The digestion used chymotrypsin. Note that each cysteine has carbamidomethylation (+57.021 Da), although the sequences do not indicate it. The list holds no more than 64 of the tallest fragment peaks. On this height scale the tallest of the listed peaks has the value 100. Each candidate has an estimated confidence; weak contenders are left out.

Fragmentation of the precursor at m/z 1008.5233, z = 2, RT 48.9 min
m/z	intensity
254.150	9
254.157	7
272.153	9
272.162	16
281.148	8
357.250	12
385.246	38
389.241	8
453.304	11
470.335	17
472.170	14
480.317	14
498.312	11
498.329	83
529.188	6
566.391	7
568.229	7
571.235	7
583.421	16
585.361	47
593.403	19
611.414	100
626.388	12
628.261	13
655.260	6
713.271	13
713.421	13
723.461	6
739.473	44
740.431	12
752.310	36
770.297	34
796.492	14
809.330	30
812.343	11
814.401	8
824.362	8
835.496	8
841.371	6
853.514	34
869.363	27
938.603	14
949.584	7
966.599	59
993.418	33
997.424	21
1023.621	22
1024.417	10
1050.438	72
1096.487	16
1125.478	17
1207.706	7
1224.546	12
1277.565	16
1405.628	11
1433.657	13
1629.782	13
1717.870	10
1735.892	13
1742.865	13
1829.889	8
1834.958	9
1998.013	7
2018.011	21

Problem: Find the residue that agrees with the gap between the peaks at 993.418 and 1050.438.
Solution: The interval measures 57.020 and matches glycine (G), residue mass 57.021.

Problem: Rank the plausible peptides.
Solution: GTLILIQGGIGPSGPSDGDVY
Conf.: very strong, 99%

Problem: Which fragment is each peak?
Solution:
- 281.148: y2
- 568.229: y5
- 655.260: y6
- 752.310: y7
- 809.330: y8
- 993.418: y10
- 1050.438: y11
- 1277.565: y14
- 1405.628: y15
- 272.162: b3
- 385.246: b4
- 498.329: b5
- 611.414: b6
- 739.473: b7
- 796.492: b8
- 853.514: b9
- 966.599: b10
- 1023.621: b11
- 1207.706: b13
- 1735.892: b19
- 1834.958: b20
- 254.150: b3-H2O
- 480.317: b5-H2O
- 593.403: b6-H2O
- 835.496: b9-H2O
- 1717.870: b19-H2O
- 357.250: a4
- 470.335: a5
- 583.421: a6
- 938.603: a10
- 472.170: PSDGD internal
- 571.235: PSDGDV internal

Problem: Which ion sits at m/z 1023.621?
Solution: m/z: 1023.621 | Ion: b11 | Description: the first 11 residues (GTLILIQGGIG), charge 1+

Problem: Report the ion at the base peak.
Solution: The ion at m/z 611.414 is b6, corresponding to the first 6 residues (GTLILI), charge 1+.

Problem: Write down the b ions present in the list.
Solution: b3, b4, b5, b6, b7, b8, b9, b10, b11, b13, b19 and b20.

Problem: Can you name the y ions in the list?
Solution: y2, y5, y6, y7, y8, y10, y11, y14 and y15.